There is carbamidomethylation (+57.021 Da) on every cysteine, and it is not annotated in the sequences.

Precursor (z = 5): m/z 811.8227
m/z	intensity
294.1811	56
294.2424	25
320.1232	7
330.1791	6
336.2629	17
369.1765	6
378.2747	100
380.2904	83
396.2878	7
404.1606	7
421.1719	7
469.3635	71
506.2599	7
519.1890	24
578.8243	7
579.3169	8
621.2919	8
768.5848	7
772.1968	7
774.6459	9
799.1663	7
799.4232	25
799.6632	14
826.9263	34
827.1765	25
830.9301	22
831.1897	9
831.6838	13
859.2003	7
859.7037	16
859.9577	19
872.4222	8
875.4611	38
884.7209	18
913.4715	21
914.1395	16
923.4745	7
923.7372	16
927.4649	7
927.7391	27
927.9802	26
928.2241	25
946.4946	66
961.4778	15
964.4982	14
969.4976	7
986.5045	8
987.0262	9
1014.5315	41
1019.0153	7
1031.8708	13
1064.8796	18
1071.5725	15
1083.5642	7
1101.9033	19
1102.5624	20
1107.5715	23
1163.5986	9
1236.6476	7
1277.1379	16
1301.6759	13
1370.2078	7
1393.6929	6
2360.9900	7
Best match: LSFGDTLQVQNIHGAFN(deam)ALGGADRLTSNPLASHDYILK [very low, 20%] or LSFGDTLQVQNIHGAFNALGGADRLTSN(deam)PLASHDYILK [very low, 20%] or LSFGDTLQVQNIHGAFNALGGADRLTSNPLASHDYILK isolated at M+1 [very low, 15%]
Fragment assignments under the best match:
mz,ion
946.4946,y8
1014.5315,b19++
875.4611,y7
913.4715,y16-NH3++
1071.5725,b10-H2O
1301.6759,y25++
621.2919,b6
1370.2078,y26++
578.8243,y10++
1236.6476,y35+++
330.1791,b3-H2O

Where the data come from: Sampled organism(s): Homo sapiens. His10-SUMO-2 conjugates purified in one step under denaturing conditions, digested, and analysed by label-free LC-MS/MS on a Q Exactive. Sample details: strain: U2OS; treatment: hydroxyurea; time: 24 h; extract: His10-SUMO-2 conjugate purification (denaturing). Protease for the digest: trypsin. Fragmentation method: HCD.